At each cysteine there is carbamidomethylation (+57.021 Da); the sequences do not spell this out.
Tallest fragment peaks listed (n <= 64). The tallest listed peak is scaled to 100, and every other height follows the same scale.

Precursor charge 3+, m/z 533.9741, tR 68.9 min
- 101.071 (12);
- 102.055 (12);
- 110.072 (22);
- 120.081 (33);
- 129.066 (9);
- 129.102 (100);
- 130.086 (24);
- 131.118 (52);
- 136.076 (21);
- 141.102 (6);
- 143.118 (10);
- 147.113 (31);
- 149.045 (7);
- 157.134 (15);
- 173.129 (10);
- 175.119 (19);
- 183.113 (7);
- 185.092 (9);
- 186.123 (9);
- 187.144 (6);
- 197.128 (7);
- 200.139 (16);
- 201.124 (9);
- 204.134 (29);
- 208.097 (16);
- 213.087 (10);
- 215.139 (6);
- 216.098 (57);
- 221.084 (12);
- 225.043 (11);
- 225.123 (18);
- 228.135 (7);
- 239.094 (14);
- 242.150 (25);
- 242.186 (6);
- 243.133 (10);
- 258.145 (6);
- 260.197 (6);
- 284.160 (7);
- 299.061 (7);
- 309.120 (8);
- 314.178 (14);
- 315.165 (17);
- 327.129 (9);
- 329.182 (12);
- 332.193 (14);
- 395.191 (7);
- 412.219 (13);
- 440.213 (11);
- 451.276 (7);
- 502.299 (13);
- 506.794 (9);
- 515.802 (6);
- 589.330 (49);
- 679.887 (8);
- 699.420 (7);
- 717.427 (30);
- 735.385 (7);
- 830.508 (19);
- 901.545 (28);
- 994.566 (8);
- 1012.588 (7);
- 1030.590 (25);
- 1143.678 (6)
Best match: LQTNIEALKSGIQGK, confident, 99%
PTMs: none; Molecular formula: C69H122N20O23; Monoisotopic mass: 1598.8992 Da; Precursor mass error: +0.8 ppm; Share of listed intensity explained: 51%; Cleavages seen: 11 of 14; Protein's organism: Homo sapiens; Measured neutral mass: 1598.900 Da; Residues the ladder does not order: L1-Q2, T3-N4, G11-I12
Explained peaks:
imm(Q): 101.071
imm(E): 102.055
y1-18: 129.102
y1-17: 130.086
y1: 147.113
y2-18: 186.123
y2: 204.134
b2-17: 225.123
b2: 242.150
int(SGI): 258.145
y3-17: 315.165
int(TNI): 329.182
y3: 332.193
b4-17: 440.213
y9(2+): 451.276
y5: 502.299
y10-18(2+): 506.794
y10(2+): 515.802
y6: 589.330
y13(2+): 679.887
y7-18: 699.420
y7: 717.427
y8: 830.508
y9: 901.545
y10: 1030.590
y11: 1143.678

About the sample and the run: Sampled organism(s): Homo sapiens. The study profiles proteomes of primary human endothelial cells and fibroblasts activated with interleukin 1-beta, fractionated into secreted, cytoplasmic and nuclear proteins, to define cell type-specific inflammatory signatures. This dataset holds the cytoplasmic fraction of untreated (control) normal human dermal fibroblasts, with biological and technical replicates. Experimental condition: material: primary fibroblasts; treatment: untreated control; extract: cytoplasmic fraction; method: LC-MS/MS data-dependent, Q Exactive, label-free. Digestion was done with trypsin. The peptide ions were fragmented by HCD.